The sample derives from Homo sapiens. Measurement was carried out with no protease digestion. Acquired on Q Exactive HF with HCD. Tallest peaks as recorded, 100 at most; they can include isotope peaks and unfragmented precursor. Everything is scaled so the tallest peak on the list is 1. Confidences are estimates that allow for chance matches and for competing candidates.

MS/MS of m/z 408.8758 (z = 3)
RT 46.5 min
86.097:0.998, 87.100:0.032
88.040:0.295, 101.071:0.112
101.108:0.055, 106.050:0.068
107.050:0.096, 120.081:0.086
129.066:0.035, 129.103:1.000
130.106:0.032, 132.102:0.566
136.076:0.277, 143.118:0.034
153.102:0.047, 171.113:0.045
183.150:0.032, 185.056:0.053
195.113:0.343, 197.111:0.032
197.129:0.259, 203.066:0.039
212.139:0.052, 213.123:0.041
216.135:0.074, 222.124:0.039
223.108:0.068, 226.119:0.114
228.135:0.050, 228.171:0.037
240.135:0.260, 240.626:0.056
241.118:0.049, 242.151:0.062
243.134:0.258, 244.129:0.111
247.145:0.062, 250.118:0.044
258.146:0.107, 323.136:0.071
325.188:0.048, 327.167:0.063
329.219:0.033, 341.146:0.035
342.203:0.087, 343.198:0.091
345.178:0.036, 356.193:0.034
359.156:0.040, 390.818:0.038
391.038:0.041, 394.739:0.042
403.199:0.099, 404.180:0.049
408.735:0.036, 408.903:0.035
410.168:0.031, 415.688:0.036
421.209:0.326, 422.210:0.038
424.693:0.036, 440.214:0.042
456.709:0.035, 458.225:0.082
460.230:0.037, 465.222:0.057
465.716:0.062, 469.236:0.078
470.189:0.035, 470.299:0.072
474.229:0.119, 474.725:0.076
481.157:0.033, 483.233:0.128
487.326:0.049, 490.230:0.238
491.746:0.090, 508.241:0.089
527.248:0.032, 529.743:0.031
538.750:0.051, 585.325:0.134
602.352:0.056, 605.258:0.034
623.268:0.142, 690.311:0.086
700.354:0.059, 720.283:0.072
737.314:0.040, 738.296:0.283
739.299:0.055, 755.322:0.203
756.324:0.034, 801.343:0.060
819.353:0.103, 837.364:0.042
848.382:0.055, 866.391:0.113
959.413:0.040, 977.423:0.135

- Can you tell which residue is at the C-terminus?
  Leucine or isoleucine, written L/I.

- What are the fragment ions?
  132.102 (y1), 487.326 (y4), 602.352 (y5), 258.146 (b2), 421.209 (b3), 508.241 (b4), 623.268 (b5), 738.296 (b6), 866.391 (b7), 483.233 (b8(2+)), 242.151 (y2-18), 243.134 (y2-17), 342.203 (y3-17), 470.299 (y4-17), 585.325 (y5-17), 700.354 (y6-17), 240.135 (b2-18), 241.118 (b2-17), 404.180 (b3-17), 490.230 (b4-18), 605.258 (b5-18), 720.283 (b6-18), 848.382 (b7-18), 424.693 (b7-18(2+)), 474.229 (b8-18(2+)), 538.750 (b9-17(2+)), 101.108 (a1), 403.199 (precursor-17(3+)), 185.056 (internal SD-18), 203.066 (internal SD), 216.135 (internal DK-28), 228.135 (internal VQ), 228.171 (internal KV), 244.129 (internal DK), 343.198 (internal DKV), 359.156 (internal DDK), 458.225 (internal DDKV), 481.157 (internal YSDD), 86.097 (L/I immonium), 88.040 (D immonium), 101.071 (Q immonium), 136.076 (Y immonium), 87.100 (L/I immonium 13C), 422.210 (b3 13C), 739.299 (b6 13C)

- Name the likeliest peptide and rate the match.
  KEYSDDKVQL
Confidence: 99%
Other candidates: nothing close